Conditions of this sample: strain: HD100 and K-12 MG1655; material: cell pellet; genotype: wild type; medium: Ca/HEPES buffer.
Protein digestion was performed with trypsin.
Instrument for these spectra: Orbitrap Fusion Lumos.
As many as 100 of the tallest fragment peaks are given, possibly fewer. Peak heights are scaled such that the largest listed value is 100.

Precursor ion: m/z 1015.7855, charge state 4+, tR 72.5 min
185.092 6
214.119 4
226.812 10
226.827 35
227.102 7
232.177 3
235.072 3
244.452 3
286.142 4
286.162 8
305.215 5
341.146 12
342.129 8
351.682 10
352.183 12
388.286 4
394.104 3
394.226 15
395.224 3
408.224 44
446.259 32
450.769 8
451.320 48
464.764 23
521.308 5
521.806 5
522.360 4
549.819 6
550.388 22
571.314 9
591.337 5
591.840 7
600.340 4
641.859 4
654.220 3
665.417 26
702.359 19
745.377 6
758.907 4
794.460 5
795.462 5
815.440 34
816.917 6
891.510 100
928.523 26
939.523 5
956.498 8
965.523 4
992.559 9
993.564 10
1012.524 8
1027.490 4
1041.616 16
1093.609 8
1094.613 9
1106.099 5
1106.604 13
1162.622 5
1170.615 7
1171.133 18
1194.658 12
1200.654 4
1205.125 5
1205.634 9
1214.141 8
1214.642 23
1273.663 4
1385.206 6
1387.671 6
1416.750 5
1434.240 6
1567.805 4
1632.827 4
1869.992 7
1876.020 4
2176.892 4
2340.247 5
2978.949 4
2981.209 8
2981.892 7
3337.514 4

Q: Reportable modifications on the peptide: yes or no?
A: Yes - a TMTpro tag on the N-terminus, a TMTpro tag on K14 and a TMTpro tag on K28.

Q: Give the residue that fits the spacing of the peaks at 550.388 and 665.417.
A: Peak-to-peak difference 115.029; matches aspartate (D), residue mass 115.027.

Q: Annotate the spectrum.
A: y1 451.320, y2 550.388, y3 665.417, y4 794.460, y5 891.510, y5^2 446.259, y6 992.559, y7 1093.609, y8 1194.658, b2 571.314, b2^2 286.162, b3 702.359, b3^2 351.682, b4 815.440, b4^2 408.224, b5 928.523, b5^2 464.764, b6 1041.616, b6^2 521.308, b7^2 549.819, b8^2 600.340, b11^2 758.907, b14^2 1106.099, b15 2340.247, b15^2 1170.615, b16^2 1214.141, b8-18^2 591.337, b9-18^2 641.859, b16-18^2 1205.125, b16-17^2 1205.634, int SP 185.092, int NV 214.119, int PE 227.102, int PEN 341.146, int PED 342.129, whole tag 305.215, b6^2 iso1 521.806, b8-18^2 iso1 591.840, y6 iso1 993.564, y7 iso1 1094.613

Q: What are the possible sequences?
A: [TMTpro]-HEMIIIGTTDTDFK[TMTpro]ESPENVTTTPEDVK[TMTpro]
Reliability: near certain, 99%
Other possibilities: n/a

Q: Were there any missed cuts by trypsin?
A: 1 found, after K14.

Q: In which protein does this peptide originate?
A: Glycerol-3-phosphate dehydrogenase (glpD, Q6MR87), residues 288 to 315.

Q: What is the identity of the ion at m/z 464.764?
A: Assignment for m/z 464.764: b5^2, i.e. the first 5 residues (HEMII), charge 2+.